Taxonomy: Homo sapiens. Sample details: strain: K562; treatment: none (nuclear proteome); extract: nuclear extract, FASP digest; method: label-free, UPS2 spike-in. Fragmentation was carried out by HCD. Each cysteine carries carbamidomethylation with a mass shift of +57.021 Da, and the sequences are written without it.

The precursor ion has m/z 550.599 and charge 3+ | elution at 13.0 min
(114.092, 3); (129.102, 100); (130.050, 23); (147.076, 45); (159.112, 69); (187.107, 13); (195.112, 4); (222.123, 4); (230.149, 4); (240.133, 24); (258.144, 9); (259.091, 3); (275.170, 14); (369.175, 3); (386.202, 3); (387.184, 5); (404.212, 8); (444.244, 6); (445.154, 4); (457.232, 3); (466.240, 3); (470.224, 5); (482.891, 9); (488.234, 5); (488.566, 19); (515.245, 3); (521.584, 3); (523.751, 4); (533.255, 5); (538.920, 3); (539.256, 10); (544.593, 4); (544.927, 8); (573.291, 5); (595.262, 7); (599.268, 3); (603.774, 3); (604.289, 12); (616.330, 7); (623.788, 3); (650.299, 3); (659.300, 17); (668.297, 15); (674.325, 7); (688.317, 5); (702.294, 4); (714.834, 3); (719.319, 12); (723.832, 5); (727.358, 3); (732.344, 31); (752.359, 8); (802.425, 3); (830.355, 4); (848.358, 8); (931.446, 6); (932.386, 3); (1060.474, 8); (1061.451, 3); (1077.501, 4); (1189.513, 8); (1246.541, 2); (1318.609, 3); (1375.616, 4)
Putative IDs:
1. SVKEETKEDAEEKQ (99%)
Modified residues: none; Calculated mass: 1648.7792 Da; Explained intensity: 67%; Protein match: Ran-specific GTPase-activating protein (RANBP1, P43487); Residues: 188-201; Species: Homo sapiens
Peak labels: 147.08 y1, 275.17 y2, 404.21 y3, 533.26 y4, 604.29 y5, 719.32 y6, 848.36 y7, 1077.50 y9, 539.26 y9²⁺, 603.77 y10²⁺, 668.30 y11²⁺, 732.34 y12²⁺, 488.57 y12³⁺, 521.58 y13³⁺, 187.11 b2, 444.24 b4, 573.29 b5, 674.33 b6, 802.43 b7, 466.24 b8²⁺, 523.75 b9²⁺, 623.79 b11²⁺, 1375.62 b12, 688.32 b12²⁺, 752.36 b13²⁺, 130.05 y1-NH3, 258.14 y2-NH3, 386.20 y3-H2O, 387.18 y3-NH3, 515.25 y4-H2O, 702.29 y6-NH3, 830.36 y7-H2O, 1060.47 y9-NH3, 1189.51 y10-NH3, 595.26 y10-NH3²⁺, 723.83 y12-NH3²⁺, 457.23 b8-H2O²⁺, 159.11 a2, 544.59 p-H2O³⁺, 544.93 p-NH3³⁺, 230.15 int(TK), 259.09 int(EE), 445.15 int(EDAE), 488.23 int(KEET)